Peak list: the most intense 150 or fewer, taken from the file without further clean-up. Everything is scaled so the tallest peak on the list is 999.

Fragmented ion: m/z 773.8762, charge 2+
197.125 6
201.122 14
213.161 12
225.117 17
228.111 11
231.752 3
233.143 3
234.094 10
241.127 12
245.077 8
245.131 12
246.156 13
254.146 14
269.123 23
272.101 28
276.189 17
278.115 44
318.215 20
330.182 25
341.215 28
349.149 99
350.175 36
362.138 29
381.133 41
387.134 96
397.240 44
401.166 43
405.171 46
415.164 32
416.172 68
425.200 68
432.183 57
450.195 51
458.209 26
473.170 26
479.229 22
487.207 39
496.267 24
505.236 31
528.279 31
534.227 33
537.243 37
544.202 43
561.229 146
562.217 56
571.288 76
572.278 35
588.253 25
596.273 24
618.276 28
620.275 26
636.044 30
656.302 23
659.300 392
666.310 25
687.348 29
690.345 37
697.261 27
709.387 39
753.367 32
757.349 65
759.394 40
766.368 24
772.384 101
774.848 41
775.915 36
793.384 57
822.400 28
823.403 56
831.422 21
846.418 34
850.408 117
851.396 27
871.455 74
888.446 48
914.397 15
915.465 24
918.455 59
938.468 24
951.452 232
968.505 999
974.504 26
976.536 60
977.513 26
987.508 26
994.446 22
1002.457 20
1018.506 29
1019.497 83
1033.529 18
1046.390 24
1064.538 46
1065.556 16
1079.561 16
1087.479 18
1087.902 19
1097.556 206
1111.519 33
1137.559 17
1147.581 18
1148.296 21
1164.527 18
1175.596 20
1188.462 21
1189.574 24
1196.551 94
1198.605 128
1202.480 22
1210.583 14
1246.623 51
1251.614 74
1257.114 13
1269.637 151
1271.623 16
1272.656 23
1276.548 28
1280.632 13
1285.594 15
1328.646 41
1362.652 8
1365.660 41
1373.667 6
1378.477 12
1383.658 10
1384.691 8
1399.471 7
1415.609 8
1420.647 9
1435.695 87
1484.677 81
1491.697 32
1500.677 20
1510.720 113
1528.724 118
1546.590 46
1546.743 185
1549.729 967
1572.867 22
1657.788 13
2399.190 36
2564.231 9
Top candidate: YNATEPVISFYDK [99%]
PTMs: none
Molecular formula: C72H103N15O23
Precursor error: +1.8 ppm
Bond coverage: 10 of 12
Taxon: Mus musculus
Specificity: one end was not made by the enzyme
Order not fixed by the main ion series: V7-I8, D12-K13
Marked peaks:
mz,ion
278.115,b2
349.149,b3
425.200,y3
432.183,b4-H2O
450.195,b4
561.229,b5-H2O
562.217,b5-NH3
572.278,y4
659.300,y5
757.349,b7-H2O
871.455,y7
888.446,b8
968.505,y8
1079.561,y9-H2O
1097.556,y9
1198.605,y10
1251.614,y11-H2O
1269.637,y11
1285.594,b11
1365.660,y12-H2O
1383.658,y12
1546.743,parent

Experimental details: The sample is from Mus musculus. Recorded for this sample: material: sperm from caudal epididymis; time: 8 weeks old; multiplexed genotypes: Tmem232 knockout and wild type. enzyme=trypsin. The experiment used timsTOF Pro as its mass spectrometer. These are deconvoluted peaks, so an ion of higher charge, the precursor included, can appear at its 1+ m/z.